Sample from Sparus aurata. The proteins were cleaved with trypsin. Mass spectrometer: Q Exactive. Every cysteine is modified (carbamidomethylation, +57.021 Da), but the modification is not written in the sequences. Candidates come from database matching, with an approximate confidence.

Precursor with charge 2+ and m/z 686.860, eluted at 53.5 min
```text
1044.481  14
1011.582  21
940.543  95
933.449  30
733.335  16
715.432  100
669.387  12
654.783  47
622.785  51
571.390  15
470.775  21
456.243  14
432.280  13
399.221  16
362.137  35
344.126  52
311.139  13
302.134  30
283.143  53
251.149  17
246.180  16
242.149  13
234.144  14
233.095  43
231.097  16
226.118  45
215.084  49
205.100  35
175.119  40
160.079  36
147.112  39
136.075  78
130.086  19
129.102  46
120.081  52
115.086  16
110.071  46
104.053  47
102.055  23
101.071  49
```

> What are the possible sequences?
- MTEAPQPSVTALK (high, 99%)

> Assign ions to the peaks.
m/z 101.071: immonium Q
m/z 102.055: immonium E
m/z 104.053: immonium M
m/z 129.102: y1-H2O
m/z 130.086: y1-NH3
m/z 147.112: y1
m/z 205.100: a2
m/z 215.084: b2-H2O
m/z 226.118: int(PQ)
m/z 231.097: int(TE)
m/z 233.095: b2
m/z 302.134: int(TEA)
m/z 344.126: b3-H2O
m/z 362.137: b3
m/z 432.280: y4
m/z 456.243: int(PSVTA)
m/z 470.775: y9++
m/z 715.432: y7
m/z 940.543: y9
m/z 1011.582: y10

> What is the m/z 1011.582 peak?
Assignment for m/z 1011.582: y10, i.e. the last 10 residues (APQPSVTALK), charge 1+.